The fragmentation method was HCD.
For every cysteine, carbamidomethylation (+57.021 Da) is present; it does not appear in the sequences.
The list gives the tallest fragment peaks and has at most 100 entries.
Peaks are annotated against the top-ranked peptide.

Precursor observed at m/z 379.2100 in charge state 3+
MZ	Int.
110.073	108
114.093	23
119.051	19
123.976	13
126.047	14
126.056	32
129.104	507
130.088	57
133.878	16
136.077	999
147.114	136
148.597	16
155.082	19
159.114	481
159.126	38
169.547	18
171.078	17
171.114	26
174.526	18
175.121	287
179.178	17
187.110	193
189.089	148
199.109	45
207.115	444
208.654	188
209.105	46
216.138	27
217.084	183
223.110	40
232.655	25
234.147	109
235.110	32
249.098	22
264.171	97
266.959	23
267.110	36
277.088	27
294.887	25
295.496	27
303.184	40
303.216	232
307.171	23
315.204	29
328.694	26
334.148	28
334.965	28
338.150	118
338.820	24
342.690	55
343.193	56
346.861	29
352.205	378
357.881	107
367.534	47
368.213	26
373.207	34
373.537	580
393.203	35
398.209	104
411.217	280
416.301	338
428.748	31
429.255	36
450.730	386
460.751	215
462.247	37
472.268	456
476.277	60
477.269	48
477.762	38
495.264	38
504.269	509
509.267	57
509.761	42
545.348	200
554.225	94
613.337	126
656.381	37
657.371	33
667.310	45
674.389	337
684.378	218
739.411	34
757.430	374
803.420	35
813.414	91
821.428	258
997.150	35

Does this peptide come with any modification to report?
Yes. On the peptide: oxidation on M4.

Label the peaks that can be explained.
175.121 -> y1; 199.109 -> b2-NH3; 208.654 -> y3 2+; 216.138 -> b2; 223.110 -> b4-NH3 2+; 264.171 -> y4-H2O 2+; 303.216 -> y2; 315.204 -> b3; 328.694 -> y5-H2O 2+; 334.148 -> int SVM(ox); 357.881 -> precursor-CH4SO 3+; 373.207 -> precursor-H2O 3+; 373.537 -> precursor-NH3 3+; 411.217 -> y6 2+; 416.301 -> y3; 460.751 -> y7 2+; 472.268 -> y8-CH4SO 2+; 495.264 -> y8-H2O 2+; 504.269 -> y8 2+; 545.348 -> y4; 656.381 -> y5-H2O; 674.389 -> y5; 757.430 -> y6-CH4SO; 803.420 -> y6-H2O; 821.428 -> y6

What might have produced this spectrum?
#1 KSVM(ox)EELKR - 90%

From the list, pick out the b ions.
b2 and b3.

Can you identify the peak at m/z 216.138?
The peak at m/z 216.138 is the ion b2, which here means the first 2 residues (KS), charge 1+.

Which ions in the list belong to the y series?
y1, y2, y3, y4, y5, y6, y7 and y8.